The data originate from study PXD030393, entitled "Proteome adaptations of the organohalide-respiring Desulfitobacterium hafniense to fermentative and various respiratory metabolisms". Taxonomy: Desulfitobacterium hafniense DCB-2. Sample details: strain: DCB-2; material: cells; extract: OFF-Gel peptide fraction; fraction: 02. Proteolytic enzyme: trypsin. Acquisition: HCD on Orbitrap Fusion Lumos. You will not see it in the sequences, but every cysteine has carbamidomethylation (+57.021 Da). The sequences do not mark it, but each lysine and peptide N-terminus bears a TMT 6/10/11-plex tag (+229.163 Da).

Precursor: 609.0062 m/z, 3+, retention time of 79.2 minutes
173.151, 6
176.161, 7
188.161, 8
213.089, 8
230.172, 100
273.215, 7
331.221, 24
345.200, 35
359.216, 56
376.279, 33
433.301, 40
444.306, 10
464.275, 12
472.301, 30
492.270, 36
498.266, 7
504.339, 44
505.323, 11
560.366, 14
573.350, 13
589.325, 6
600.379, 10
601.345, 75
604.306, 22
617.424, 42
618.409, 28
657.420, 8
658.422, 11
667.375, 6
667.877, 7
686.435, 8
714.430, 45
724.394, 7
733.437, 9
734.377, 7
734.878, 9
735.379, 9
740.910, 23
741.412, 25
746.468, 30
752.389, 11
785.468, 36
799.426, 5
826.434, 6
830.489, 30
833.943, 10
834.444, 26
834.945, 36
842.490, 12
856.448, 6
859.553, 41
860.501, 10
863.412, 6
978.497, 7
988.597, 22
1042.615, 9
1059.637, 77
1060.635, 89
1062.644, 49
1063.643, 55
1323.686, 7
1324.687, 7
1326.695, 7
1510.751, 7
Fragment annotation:
- whole tag, 230.17
- b2+, 492.27
- b1+, 345.20
- y1+, 376.28
- y5+, 830.49
- y3+, 618.41
- y10++ isotope, 741.41
- y10++, 740.91
- b8++, 604.31
- a2+, 464.28
- y2+, 505.32
- b4+, 752.39
- y4+, 733.44
- y9++ isotope, 667.88
- b6-NH3+, 978.50
- b4-H2O+, 734.38
- b6++, 498.27
- a4+, 724.39
- b3+, 589.33
- y9++, 667.38
Peptide call: DFPYSRPDLEK (0.99)
PTMs: only the fixed ones; Molecular formula: C78[13C]8H131N17[15N]2O24; Monoisotopic mass: 1823.9823 Da; Bond coverage: 9 of 10; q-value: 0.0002; Species: Desulfitobacterium hafniense; Observed mass: 1823.997 Da; Order not fixed by the main ion series: S5-R6